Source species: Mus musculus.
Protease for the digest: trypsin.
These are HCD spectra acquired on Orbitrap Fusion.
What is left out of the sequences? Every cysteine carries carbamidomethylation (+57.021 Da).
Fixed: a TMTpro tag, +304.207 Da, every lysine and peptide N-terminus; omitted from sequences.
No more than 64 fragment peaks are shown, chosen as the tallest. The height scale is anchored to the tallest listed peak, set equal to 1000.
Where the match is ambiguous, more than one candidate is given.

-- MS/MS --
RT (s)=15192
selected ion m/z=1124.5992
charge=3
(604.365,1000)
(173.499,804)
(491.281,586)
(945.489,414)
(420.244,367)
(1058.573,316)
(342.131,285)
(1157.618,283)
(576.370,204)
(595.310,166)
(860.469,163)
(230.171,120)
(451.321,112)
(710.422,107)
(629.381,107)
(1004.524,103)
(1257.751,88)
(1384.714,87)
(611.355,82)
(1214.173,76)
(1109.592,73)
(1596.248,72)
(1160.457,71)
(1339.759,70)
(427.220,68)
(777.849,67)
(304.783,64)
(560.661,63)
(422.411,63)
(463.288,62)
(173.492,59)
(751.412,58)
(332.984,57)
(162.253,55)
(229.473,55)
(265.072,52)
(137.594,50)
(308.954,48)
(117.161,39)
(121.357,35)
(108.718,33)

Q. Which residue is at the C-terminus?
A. It is lysine (K).

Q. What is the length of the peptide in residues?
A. Its length is 22 residues.

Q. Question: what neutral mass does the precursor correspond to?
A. Take the m/z, subtract 1.00728, multiply what remains by 3, and you get 3370.776 Da.

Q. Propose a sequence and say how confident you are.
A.
1. DAIPEN[Deamidated]LPPLTADFAEDKDVCK, 98%

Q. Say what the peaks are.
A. 451.321: y1; 611.355: y2; 710.422: y3; 1257.751: y5; 629.381: y5(2+); 751.412: y7(2+); 860.469: y9(2+); 1157.618: y15(2+); 1214.173: y16(2+); 1384.714: y19(2+); 420.244: b1; 491.281: b2; 604.365: b3; 945.489: b6; 1058.573: b7; 463.288: a2; 576.370: a3; 342.131: int. PEN[Deamidated]; 595.310: int. PPLTAD

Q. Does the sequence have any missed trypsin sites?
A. 1 in total, after K18.

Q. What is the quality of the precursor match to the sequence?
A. Since the calculated m/z is 1124.6002, the error works out to -0.9 ppm.

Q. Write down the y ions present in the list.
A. y1, y2, y3, y5, y7, y9, y15, y16 and y19.

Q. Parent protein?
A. Albumin (ALB, P02769, Bos taurus), residues 319 to 340.